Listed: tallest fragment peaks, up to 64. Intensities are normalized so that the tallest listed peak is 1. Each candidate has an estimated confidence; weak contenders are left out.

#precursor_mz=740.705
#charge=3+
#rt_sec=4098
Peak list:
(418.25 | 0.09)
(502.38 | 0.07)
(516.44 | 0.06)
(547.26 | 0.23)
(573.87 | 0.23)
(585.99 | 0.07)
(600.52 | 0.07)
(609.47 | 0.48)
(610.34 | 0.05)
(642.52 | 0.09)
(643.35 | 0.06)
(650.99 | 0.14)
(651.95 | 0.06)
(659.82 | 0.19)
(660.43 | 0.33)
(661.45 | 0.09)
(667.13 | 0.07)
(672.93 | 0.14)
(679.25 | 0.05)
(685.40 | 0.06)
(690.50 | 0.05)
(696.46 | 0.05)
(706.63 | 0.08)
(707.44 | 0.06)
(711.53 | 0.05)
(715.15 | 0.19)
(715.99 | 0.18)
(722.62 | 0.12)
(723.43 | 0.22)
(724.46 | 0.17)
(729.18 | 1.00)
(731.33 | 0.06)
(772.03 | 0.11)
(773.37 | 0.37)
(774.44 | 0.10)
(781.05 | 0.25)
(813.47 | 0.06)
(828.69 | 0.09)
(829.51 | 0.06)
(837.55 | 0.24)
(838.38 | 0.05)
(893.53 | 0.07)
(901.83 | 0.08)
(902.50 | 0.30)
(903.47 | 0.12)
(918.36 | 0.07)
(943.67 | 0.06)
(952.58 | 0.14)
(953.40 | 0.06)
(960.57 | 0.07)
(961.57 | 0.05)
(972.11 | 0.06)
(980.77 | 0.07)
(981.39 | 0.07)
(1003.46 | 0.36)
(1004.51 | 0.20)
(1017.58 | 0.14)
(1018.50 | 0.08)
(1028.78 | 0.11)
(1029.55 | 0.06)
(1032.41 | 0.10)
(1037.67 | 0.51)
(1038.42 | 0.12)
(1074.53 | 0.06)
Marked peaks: 418.25 (y4) | 547.26 (y5) | 660.43 (y6) | 773.37 (y7) | 902.50 (y8) | 1003.46 (y9) | 1074.53 (y10) | 1017.58 (y18++) | 918.36 (b8) | 1032.41 (b9) | 573.87 (b10++) | 609.47 (b11++) | 659.82 (b12++) | 781.05 (b14++) | 837.55 (b15++) | 952.58 (b17++) | 1037.67 (b19++) | 650.99 (b12-H2O++) | 772.03 (b14-H2O++) | 661.45 (y6 isotope) | 774.44 (y7 isotope) | 903.47 (y8 isotope) | 1004.51 (y9 isotope)
Candidate peptides:
  DAPKYDDLNNATEILETGIK - 99%
Modified residues: none; Molecular formula: C96H154N24O36; Monoisotopic mass: 2219.0958 Da; Share of listed intensity explained: 53%; Cleavages seen: 12 of 19; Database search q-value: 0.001; Residues whose order the peaks leave open: D1-A2, P3-L8, G18-I19

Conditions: The protease used was trypsin. Instrument and fragmentation method: LTQ Orbitrap Velos, CID. Low-resolution MS/MS; allow 0.5 m/z on fragment masses.